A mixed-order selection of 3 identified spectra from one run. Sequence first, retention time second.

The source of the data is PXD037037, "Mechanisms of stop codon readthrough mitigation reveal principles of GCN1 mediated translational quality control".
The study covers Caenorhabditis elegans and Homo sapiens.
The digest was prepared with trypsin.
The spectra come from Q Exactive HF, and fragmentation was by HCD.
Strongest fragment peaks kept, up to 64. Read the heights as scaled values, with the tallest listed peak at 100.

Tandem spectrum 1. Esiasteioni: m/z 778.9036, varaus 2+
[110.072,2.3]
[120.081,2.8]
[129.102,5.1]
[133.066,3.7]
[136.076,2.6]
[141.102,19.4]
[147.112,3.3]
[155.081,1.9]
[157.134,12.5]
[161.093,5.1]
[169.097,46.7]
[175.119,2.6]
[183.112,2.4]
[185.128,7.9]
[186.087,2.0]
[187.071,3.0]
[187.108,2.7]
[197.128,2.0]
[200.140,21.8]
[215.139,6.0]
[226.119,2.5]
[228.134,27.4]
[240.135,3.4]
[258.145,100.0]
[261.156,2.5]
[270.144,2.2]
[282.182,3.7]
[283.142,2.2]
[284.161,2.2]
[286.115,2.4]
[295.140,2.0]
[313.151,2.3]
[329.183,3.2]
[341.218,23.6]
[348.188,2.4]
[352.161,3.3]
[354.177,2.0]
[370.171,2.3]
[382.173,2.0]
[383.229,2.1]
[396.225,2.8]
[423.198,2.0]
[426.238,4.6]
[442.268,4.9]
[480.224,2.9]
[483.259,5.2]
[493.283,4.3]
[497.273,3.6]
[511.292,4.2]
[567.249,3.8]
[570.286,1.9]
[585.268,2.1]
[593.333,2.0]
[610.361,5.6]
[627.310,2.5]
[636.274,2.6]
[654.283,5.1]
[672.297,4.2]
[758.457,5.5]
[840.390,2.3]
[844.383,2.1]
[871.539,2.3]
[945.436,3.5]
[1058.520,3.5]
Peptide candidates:
1. NLITSVSSGAGSGPAPAA - 99%
Fragment annotation: {"161.093": "y2", "258.145": "y3", "329.183": "y4", "426.238": "y5", "483.259": "y6", "570.286": "y7", "627.310": "y8", "228.134": "b2", "341.218": "b3", "442.268": "b4", "240.135": "y3-H2O", "511.292": "b5-H2O", "610.361": "b6-H2O", "200.140": "a2", "141.102": "int. PA-CO", "155.081": "int. GP", "169.097": "int. PA", "186.087": "int. GAG", "187.108": "int. SV", "197.128": "int. IT-H2O", "215.139": "int. IT", "226.119": "int. GPA", "313.151": "int. SGPA"}
tR = 108.6 min

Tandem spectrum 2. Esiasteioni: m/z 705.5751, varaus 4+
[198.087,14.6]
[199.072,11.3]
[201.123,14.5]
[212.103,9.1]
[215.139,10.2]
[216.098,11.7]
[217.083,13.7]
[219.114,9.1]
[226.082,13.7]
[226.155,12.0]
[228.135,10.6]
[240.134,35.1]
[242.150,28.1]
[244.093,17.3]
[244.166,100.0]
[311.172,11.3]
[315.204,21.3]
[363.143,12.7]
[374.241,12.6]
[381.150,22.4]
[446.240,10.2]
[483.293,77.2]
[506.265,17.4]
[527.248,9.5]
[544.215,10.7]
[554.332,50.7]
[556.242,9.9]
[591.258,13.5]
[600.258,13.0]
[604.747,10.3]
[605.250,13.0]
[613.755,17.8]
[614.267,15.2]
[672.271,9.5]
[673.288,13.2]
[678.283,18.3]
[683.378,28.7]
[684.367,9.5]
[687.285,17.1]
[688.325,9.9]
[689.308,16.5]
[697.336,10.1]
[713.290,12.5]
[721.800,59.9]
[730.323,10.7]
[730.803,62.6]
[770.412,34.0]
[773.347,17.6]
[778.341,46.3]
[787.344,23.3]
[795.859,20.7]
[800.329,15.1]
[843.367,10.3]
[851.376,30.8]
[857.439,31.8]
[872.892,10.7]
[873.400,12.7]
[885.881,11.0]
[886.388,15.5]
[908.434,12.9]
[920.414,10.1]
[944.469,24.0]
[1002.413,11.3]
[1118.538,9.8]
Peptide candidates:
1. NEHYQQW(+15.99)HSFSLQSSSSSEAPAAPK - 85%
Fragment annotation: {"244.166": "y2", "315.204": "y3", "483.293": "y5", "242.150": "y5++", "554.332": "y6", "683.378": "y7", "770.412": "y8", "857.439": "y9", "944.469": "y10", "1118.538": "y12", "244.093": "b2", "381.150": "b3", "544.215": "b4", "672.271": "b5", "800.329": "b6", "1002.413": "b7", "613.755": "b9++", "687.285": "b10++", "730.803": "b11++", "787.344": "b12++", "851.376": "b13++", "226.155": "y2-H2O", "226.082": "b2-H2O", "363.143": "b3-H2O", "604.747": "b9-H2O++", "678.283": "b10-H2O++", "721.800": "b11-H2O++", "778.341": "b12-H2O++", "885.881": "b14-H2O++", "886.388": "b14-NH3++", "216.098": "a2", "199.072": "int. SE-H2O", "201.123": "int. SL", "217.083": "int. SE", "240.134": "int. APA", "311.172": "int. APAA", "605.250": "b9-H2O++ M+1"}
tR = 83.6 min

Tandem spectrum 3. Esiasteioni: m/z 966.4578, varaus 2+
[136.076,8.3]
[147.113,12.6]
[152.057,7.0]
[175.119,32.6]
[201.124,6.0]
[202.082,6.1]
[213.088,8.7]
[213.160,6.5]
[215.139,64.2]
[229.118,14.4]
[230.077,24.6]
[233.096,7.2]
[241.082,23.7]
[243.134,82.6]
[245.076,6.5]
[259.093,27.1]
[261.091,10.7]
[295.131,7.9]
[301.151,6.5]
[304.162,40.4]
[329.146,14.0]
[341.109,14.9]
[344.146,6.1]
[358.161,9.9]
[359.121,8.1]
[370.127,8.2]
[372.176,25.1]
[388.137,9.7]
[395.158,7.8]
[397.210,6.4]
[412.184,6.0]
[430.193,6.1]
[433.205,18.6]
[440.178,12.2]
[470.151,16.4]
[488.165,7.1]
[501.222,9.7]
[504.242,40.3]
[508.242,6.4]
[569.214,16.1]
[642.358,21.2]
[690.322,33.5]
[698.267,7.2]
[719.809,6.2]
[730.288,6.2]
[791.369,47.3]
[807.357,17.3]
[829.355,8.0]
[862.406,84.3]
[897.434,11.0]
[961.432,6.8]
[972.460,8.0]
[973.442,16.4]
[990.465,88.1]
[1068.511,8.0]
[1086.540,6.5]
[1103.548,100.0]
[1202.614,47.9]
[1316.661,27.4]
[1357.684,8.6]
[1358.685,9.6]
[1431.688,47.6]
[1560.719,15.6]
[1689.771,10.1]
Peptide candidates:
1. LEEEN(+0.98)NVLQATWAEER - 98%
Fragment annotation: {"175.119": "y1", "304.162": "y2", "433.205": "y3", "504.242": "y4", "690.322": "y5", "791.369": "y6", "862.406": "y7", "990.465": "y8", "1103.548": "y9", "1202.614": "y10", "1316.661": "y11", "1431.688": "y12", "1560.719": "y13", "1689.771": "y14", "243.134": "b2", "372.176": "b3", "501.222": "b4", "730.288": "b6", "829.355": "b7", "972.460": "y8-H2O", "973.442": "y8-NH3", "215.139": "a2", "202.082": "int. N(+0.98)N-CO", "213.160": "int. VL", "230.077": "int. N(+0.98)N", "241.082": "int. EE-H2O", "245.076": "int. EN(+0.98)", "259.093": "int. EE", "301.151": "int. QAT", "329.146": "int. N(+0.98)NV", "341.109": "int. EN(+0.98)N-H2O", "359.121": "int. EN(+0.98)N", "370.127": "int. EEE-H2O", "388.137": "int. EEE", "488.165": "int. EEN(+0.98)N"}
tR = 115.3 min